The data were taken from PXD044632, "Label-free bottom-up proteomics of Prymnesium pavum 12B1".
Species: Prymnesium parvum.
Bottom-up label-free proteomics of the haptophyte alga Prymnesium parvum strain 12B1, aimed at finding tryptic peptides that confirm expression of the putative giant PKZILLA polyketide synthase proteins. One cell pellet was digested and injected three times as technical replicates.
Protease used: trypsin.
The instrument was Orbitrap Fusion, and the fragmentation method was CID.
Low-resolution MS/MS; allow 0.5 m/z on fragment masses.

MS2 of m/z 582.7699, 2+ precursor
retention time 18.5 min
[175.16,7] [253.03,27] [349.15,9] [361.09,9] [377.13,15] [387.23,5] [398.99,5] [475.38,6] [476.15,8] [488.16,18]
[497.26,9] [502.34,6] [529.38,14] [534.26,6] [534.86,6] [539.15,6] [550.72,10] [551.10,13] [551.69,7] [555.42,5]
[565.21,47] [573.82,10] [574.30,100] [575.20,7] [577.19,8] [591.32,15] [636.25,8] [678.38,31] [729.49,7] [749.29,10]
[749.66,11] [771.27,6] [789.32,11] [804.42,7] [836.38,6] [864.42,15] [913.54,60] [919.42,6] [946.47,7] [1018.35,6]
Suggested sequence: NVM[Oxidation]QM[Oxidation]PADVK
Probability correct: 0.99
Competing matches: n/a
Molecular formula: C47H81N13O17S2 | Cleavages seen: 4 of 9 | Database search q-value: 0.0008 | Protein: Prefoldin subunit 3 (AB1Y20_011197, A0AB34IM78) | Observed mass: 1163.525 Da
Fragment ions:
361.09 b(3) or y(3)
476.15 y(8)++
529.38 y(5)
573.82 precursor-H2O++
636.25 b(5)
919.42 b(8)
1018.35 b(9)